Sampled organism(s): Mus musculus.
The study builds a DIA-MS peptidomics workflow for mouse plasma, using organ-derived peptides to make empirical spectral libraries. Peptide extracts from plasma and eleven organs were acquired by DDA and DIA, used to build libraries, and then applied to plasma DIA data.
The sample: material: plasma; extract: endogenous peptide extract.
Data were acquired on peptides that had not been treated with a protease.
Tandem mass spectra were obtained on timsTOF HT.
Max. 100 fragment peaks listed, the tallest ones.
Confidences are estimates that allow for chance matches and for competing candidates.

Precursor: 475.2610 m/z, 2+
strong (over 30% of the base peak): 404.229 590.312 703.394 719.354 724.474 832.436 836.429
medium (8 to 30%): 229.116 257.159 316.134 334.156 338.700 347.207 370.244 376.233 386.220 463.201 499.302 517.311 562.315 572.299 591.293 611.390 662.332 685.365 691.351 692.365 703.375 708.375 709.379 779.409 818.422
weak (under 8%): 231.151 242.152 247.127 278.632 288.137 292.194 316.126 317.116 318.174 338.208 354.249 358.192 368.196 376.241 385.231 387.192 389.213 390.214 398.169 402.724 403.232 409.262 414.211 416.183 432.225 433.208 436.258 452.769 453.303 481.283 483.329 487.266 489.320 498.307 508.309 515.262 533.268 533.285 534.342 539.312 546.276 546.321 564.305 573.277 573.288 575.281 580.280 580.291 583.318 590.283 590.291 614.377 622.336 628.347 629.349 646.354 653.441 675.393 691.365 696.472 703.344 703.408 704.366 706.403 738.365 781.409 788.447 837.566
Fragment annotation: 247.13 y2+ +EV; 433.21 y3+ +W; 580.28 y4+ +F; 708.38 y5+ +K; 779.41 y6+ +A; 390.21 y6++; 836.43 y7+ +G; 242.15 b3+ +IGA; 370.24 b4+ +K; 517.31 b5+ +F; 703.39 b6+ +W; 832.44 b7+ +E; 229.12 y2-H2O+; 691.35 y5-NH3+; 818.42 y7-H2O+; 499.30 b5-H2O+; 489.32 a5+; 675.39 a6+; 257.16 GAK internal; 347.21 AKF internal; 404.23 GAKF internal; 463.20 FWE internal; 533.29 AKFW internal; 591.29 KFWE internal
Top hit: IGAKFWEV (confident, 99%)
PTMs: none; Theoretical neutral mass: 948.5069 Da; Mass error: +0.6 ppm; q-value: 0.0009; Observed mass: 948.507 Da